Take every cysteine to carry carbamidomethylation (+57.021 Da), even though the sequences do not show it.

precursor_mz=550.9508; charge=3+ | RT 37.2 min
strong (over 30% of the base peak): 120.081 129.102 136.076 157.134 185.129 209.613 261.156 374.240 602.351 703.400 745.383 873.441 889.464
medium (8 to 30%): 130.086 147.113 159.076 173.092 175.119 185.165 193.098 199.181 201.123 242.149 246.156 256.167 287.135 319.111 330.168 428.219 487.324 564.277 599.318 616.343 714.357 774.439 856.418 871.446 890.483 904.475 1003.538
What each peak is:
129.102	y1-H2O
130.086	y1-NH3
136.076	Y immonium
147.113	y1
157.134	a2
173.092	internal-AT
185.129	b2
256.167	b3
261.156	y2
287.135	internal-ATN
330.168	internal-TDI
374.240	y3
487.324	y4
599.318	b7
602.351	y5
703.400	y6
774.439	y7
871.446	y8-H2O
889.464	y8
Best candidate: ALATNAGYDATDILNK
Conf.: firm
Error: +2.7 ppm; Share of listed intensity explained: 60%; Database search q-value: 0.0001; Order not fixed by the main ion series: A1-L2, T4-G7

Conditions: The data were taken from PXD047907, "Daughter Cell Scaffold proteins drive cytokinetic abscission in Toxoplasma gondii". Sample source (organism): Toxoplasma gondii GT1. Tachyzoite lysates immunoprecipitated with anti-HA (Protein A beads); inputs urea/trypsin digested, IPs digested with iST kit (Trypsin/LysC); nanoLC C18 90 min gradient on Q Exactive HF, DDA top20 HCD. The sample: material: tachyzoites. The peptides result from digestion with trypsin.